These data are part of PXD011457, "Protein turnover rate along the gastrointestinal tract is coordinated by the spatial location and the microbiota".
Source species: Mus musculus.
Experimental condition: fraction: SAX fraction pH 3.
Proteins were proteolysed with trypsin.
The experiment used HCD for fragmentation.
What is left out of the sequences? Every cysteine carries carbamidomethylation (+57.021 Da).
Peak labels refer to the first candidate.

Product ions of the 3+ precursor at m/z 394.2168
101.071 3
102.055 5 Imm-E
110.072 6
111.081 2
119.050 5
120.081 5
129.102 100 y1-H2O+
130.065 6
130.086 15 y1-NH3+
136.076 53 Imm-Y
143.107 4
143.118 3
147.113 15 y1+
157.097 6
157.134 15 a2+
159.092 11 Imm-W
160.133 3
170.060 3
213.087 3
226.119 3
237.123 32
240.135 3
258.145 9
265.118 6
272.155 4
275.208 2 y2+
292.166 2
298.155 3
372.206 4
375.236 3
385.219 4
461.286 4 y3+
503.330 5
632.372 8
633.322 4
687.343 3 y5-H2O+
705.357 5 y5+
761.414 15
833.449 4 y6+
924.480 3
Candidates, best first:
- ALYKEDWKK, 99%
Modifications: none; Molecular formula: C56H85N13O15; Calculated monoisotopic mass: 1179.6288 Da; Precursor error: -0.2 ppm; Explained intensity: 60%; Backbone bonds with an ion: 5 of 8; Source protein: Butyrophilin-like protein 1 (Btnl1, Q7TST0); Protein positions: 318-326; Order taken from the database: A1-Y3, E5-D6